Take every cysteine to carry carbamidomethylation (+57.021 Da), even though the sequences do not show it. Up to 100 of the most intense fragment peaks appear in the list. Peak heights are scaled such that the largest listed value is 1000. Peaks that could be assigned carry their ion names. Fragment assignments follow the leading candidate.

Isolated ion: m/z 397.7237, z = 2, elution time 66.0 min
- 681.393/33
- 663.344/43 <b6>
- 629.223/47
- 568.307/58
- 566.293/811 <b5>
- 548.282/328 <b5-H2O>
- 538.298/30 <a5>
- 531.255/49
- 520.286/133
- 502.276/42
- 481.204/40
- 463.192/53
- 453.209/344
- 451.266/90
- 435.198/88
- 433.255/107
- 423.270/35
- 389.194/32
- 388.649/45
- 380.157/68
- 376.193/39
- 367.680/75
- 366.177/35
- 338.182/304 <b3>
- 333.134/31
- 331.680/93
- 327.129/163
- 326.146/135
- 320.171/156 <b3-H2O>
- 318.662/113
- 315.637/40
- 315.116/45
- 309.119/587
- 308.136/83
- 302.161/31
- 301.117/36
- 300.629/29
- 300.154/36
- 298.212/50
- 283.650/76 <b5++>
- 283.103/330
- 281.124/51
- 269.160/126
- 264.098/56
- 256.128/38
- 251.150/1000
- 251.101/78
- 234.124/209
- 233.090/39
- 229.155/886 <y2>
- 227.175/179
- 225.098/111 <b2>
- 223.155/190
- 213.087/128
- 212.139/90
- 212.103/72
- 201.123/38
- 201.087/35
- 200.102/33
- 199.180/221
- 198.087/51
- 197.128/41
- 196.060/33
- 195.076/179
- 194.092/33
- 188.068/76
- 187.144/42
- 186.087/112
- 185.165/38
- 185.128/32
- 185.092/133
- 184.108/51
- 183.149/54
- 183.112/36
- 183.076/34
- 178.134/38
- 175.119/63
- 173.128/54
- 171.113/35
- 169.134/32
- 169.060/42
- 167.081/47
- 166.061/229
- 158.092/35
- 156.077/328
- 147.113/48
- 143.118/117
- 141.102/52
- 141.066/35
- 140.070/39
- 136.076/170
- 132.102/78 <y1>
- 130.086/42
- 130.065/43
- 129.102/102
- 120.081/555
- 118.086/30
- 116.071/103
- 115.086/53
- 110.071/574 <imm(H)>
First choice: HSIEVPI (medium)
Measured neutral mass: 793.433 Da

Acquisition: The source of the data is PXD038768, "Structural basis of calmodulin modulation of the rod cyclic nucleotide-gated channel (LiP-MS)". The material is from Bos taurus. Recorded for this sample: material: rod outer segment membranes. Peptides were generated by digestion with trypsin. Instrument: Orbitrap Exploris 480; fragmentation: HCD.